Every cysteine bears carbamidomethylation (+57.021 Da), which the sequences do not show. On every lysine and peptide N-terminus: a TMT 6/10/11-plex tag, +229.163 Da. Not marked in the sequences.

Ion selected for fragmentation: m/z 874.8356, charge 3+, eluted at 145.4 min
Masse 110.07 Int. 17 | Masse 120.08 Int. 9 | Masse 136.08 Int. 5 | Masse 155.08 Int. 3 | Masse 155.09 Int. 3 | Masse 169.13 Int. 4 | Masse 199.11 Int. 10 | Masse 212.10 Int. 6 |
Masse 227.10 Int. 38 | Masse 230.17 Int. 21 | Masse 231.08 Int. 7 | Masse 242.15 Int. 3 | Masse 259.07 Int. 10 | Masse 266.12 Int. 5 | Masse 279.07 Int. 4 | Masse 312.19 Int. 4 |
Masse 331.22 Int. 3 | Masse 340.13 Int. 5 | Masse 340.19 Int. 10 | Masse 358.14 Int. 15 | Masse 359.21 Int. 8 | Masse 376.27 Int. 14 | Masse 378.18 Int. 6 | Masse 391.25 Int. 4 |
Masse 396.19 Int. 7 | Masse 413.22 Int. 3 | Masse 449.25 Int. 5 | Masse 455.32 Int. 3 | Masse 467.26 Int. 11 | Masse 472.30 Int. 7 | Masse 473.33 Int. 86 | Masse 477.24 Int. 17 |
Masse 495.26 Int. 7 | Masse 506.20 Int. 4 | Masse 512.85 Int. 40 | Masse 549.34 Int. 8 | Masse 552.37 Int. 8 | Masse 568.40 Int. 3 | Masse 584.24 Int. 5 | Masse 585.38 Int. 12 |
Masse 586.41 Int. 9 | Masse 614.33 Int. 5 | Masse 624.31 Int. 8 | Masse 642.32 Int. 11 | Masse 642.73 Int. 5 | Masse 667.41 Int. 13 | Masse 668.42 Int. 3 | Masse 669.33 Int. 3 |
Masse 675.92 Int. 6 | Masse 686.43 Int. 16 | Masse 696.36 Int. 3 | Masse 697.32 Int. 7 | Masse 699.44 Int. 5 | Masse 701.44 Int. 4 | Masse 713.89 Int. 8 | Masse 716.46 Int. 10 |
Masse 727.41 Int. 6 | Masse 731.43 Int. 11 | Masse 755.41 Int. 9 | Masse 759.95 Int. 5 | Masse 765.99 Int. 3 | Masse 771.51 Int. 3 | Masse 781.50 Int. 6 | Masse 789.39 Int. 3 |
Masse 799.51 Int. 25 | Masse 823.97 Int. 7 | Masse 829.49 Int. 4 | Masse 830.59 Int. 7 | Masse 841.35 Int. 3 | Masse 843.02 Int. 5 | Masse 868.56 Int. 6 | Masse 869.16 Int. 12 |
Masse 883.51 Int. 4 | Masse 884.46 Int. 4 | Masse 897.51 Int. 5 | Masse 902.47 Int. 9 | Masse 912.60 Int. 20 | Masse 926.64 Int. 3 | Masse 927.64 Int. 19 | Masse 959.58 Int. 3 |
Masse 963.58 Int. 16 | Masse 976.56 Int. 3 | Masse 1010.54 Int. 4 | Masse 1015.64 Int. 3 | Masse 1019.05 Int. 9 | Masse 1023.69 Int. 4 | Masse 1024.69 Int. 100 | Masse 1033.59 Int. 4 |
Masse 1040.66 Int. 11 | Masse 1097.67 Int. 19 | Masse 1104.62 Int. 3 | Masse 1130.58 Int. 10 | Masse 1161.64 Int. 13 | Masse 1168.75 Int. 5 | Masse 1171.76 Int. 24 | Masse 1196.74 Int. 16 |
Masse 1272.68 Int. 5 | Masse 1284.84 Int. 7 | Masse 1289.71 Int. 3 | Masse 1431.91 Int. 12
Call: EILTLLQGVHQGAGFQDIPK (0.99)
Modifications: only the fixed ones
Explained intensity: 43%
Cleavages seen: 19 of 19
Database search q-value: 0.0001
Source protein: Translin (TSN, A0ABI7WKY2)
Residues: 37-56
Measured neutral mass: 2621.485 Da
Order not fixed by the main ion series: none
Peak labels:
imm H 110.07
imm F 120.08
intact tag 230.17
a1 331.22
b1 359.21
y1 376.27
y2-H2O 455.32
b2 472.30
y2 473.33
y3-H2O 568.40
b3 585.38
y3 586.41
b10++ 667.41
b4-H2O 668.42
b4 686.43
y4 701.44
y11++ 713.89
b11++ 731.43
b12++ 759.95
a5 771.51
b5-H2O 781.50
b5 799.51
b14++ 823.97
y5 829.49
parent-NH3+++ 869.16
b15++ 897.51
b6 912.60
y6 976.56
b17-NH3++ 1010.54
b17++ 1019.05
y7 1033.59
b7 1040.66
b8 1097.67
y8 1104.62
y9 1161.64
a9 1168.75
b9 1196.74
y10-NH3 1272.68
y10 1289.71

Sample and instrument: Biological source: Felis catus. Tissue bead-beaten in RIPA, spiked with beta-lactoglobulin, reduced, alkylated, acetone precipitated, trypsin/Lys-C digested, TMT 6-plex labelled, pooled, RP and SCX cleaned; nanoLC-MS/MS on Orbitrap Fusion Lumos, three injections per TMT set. Recorded for this sample: material: kidney medulla. enzyme=trypsin. Measured on Orbitrap Fusion Lumos.